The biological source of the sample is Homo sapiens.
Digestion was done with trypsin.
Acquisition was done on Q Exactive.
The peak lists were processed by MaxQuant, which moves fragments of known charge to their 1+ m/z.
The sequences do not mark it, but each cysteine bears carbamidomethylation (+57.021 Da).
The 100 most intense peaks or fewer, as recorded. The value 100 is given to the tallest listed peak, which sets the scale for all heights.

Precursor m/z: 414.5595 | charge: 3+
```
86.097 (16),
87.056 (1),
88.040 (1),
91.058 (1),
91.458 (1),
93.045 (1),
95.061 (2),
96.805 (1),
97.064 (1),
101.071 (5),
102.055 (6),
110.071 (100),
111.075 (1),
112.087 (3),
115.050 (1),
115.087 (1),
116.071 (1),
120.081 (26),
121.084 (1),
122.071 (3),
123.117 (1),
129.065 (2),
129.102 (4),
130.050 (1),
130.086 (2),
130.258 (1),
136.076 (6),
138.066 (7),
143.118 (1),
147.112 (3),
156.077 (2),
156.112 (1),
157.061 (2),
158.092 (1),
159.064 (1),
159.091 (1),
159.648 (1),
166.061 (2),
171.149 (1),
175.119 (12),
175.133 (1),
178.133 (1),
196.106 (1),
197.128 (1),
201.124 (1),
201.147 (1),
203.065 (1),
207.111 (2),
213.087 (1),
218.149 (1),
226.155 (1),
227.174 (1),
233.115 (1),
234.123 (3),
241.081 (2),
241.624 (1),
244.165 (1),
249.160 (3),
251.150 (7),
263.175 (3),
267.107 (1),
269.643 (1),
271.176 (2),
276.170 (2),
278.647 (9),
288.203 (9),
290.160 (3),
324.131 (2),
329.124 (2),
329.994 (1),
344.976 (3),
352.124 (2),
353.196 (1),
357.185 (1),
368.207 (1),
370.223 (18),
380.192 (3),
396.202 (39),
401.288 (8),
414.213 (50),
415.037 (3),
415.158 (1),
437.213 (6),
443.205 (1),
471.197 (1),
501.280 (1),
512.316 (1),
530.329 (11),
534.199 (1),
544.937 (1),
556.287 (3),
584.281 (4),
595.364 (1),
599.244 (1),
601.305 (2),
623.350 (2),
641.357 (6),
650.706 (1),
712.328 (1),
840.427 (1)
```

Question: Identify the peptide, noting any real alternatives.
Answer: IHEGFQELLR
Probability correct: 0.99

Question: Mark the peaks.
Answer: 175.119 y1, 288.203 y2, 401.288 y3, 201.147 y3^2, 530.329 y4, 251.150 b2, 380.192 b3, 437.213 b4, 584.281 b5, 158.092 y1-NH3, 271.176 y2-NH3, 512.316 y4-H2O, 641.357 y5-NH3, 556.287 a5, 227.174 internal LL, 267.107 internal HE, 324.131 internal HEG, 471.197 internal HEGF, 86.097 imm L/I, 101.071 imm Q, 102.055 imm E, 110.071 imm H, 112.087 imm R-NH3, 120.081 imm F, 111.075 imm H isotope, 121.084 imm F isotope

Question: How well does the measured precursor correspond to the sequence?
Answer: The error is +0.2 ppm relative to the theoretical m/z of 414.5594.

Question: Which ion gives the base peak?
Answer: Peak at m/z 110.071, assigned imm H: the immonium ion of histidine.